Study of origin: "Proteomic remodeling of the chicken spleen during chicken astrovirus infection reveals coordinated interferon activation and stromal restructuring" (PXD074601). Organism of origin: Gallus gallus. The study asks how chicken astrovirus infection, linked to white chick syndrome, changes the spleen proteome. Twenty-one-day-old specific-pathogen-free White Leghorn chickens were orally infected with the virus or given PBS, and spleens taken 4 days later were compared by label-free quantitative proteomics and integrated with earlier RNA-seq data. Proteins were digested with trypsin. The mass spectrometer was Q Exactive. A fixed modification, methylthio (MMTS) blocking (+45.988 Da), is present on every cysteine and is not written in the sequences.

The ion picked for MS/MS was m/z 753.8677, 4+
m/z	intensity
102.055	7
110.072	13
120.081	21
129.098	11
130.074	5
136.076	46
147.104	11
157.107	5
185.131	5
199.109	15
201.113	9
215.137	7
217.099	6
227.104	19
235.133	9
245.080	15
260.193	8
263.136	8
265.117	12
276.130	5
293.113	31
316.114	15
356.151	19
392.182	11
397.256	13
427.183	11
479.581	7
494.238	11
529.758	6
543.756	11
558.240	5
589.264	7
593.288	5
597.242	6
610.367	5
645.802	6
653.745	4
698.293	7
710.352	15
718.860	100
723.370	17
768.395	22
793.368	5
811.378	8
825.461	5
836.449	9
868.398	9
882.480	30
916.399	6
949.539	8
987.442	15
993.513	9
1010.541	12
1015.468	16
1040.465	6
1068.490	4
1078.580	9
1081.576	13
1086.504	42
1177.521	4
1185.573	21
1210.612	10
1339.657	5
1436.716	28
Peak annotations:
y3 +HLK 397.256
y5 +NV 610.367
y7 +SQ 825.461
y8 +G 882.480
y9 +Q 1010.541
y10 +A 1081.576
y11 +E 1210.612
y12 +E 1339.657
y13 +P 1436.716
y13++ 718.860
y13+++ 479.581
y14++ +V 768.395
b6 597.242
b7 +T 698.293
b8 +I 811.378
b9 +G 868.398
b10 +F 1015.468
b11 +A 1086.504
b11++ 543.756
b12 +V 1185.573
b12++ 593.288
y9-NH3 993.513
y13-NH3++ 710.352
b8-H2O 793.368
b11-H2O 1068.490
internal PE-CO 199.109
internal PE 227.104
internal YE-CO 265.117
internal YE 293.113
internal VYE 392.182
internal PEEA 427.183
imm(E) 102.055
imm(H) 110.072
imm(F) 120.081
imm(Y) 136.076
Proposed sequence: VGGDMHTIGFAVYEVPEEAQGSQNVHLK
Est. probability: 99%
Modifications: none | Chemical formula: C132H202N36O43S | Calculated monoisotopic mass: 3011.4447 Da | Precursor neutral mass: 3011.442 Da | Order taken from the database: V1-H6, Y13-E14, S22-Q23, N24-V25, H26-K28